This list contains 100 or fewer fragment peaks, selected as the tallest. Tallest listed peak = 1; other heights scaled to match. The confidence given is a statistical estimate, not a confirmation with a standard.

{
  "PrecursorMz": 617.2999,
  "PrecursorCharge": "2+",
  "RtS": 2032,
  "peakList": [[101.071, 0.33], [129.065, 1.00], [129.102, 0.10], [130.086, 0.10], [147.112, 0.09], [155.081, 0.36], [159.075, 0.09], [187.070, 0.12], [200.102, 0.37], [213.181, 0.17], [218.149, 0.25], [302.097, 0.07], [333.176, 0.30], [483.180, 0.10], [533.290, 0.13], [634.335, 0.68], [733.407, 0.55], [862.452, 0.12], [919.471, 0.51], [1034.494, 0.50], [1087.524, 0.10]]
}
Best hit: GAADGEVTSIDAK - secure, 99%
PTMs: none
Calculated monoisotopic mass: 1232.5885 Da
Error: -2.6 ppm
Matched intensity: 91%
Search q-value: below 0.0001
Order taken from the database: G1-A2, S9-I10
Fragment assignments: a2 at 101.071 | b2 at 129.065 | y1-H2O at 129.102 | y1-NH3 at 130.086 | y1 at 147.112 | int AD-CO at 159.075 | int AD at 187.070 | b3 at 200.102 | y2 at 218.149 | int DGE at 302.097 | y3 at 333.176 | b6-H2O at 483.180 | y5 at 533.290 | y6 at 634.335 | y7 at 733.407 | y8 at 862.452 | y9 at 919.471 | y10 at 1034.494 | y11-H2O at 1087.524

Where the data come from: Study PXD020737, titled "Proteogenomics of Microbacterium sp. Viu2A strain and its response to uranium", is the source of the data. The specimen is from Microbacterium sp. Recorded for this sample: strain: Viu2A. Proteolytic enzyme: trypsin. Source instrument: Q Exactive HF.